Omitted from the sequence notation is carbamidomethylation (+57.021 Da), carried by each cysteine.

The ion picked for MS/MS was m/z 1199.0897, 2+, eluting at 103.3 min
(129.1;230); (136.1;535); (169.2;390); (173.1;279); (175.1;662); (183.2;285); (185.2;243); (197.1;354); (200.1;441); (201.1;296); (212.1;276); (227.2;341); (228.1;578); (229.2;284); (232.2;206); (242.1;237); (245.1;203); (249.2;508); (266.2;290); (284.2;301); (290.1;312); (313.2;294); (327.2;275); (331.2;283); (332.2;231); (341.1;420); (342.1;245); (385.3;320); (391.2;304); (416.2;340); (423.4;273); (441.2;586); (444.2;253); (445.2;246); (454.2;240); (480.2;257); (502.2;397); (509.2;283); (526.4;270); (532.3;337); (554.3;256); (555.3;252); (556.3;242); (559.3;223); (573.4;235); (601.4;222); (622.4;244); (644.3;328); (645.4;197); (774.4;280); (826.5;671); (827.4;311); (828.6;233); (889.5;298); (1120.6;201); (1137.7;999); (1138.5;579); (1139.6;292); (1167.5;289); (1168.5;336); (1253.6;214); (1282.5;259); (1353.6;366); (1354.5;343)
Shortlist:
1) YLNPEVDLGGSDPTIGFNYLGR [0.90]
Elemental formula: C108H161N27O35; Theoretical neutral mass: 2396.1648 Da; Share of listed intensity explained: 24%; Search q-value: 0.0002; Protein: Linear gramicidin synthetase subunit D (mps2, Q3L891); Protein positions: 951-972; Taxon: Mycolicibacterium smegmatis
Fragment annotation:
(129.1;230) <?>; (136.1;535) <?>; (169.2;390) <?>; (173.1;279) <?>; (175.1;662) <y1>; (183.2;285) <?>; (185.2;243) <?>; (197.1;354) <?>; (200.1;441) <?>; (201.1;296) <?>; (212.1;276) <?>; (227.2;341) <?>; (228.1;578) <?>; (229.2;284) <?>; (232.2;206) <y2>; (242.1;237) <?>; (245.1;203) <?>; (249.2;508) <a2>; (266.2;290) <?>; (284.2;301) <?>; (290.1;312) <?>; (313.2;294) <?>; (327.2;275) <y3-H2O>; (331.2;283) <?>; (332.2;231) <?>; (341.1;420) <?>; (342.1;245) <?>; (385.3;320) <?>; (391.2;304) <b3>; (416.2;340) <?>; (423.4;273) <?>; (441.2;586) <?>; (444.2;253) <?>; (445.2;246) <?>; (454.2;240) <?>; (480.2;257) <?>; (502.2;397) <?>; (509.2;283) <?>; (526.4;270) <?>; (532.3;337) <?>; (554.3;256) <?>; (555.3;252) <?>; (556.3;242) <?>; (559.3;223) <?>; (573.4;235) <?>; (601.4;222) <?>; (622.4;244) <y5>; (644.3;328) <?>; (645.4;197) <?>; (774.4;280) <?>; (826.5;671) <y7>; (827.4;311) <y7 isotope>; (828.6;233) <?>; (889.5;298) <?>; (1120.6;201) <y10-NH3>; (1137.7;999) <y10>; (1138.5;579) <y10 isotope>; (1139.6;292) <?>; (1167.5;289) <?>; (1168.5;336) <?>; (1253.6;214) <?>; (1282.5;259) <?>; (1353.6;366) <?>; (1354.5;343) <?>

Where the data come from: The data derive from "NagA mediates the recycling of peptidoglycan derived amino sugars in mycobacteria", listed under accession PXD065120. This one is from Mycolicibacterium smegmatis. Recorded for this sample: material: whole cells; medium: Middlebrook 7H9; time: mid-exponential phase (OD600 0.8); genotype: nagA deletion mutant. Proteins were proteolysed with trypsin. Acquisition was done on Orbitrap Fusion. Fragment m/z values are accurate only to about 0.5.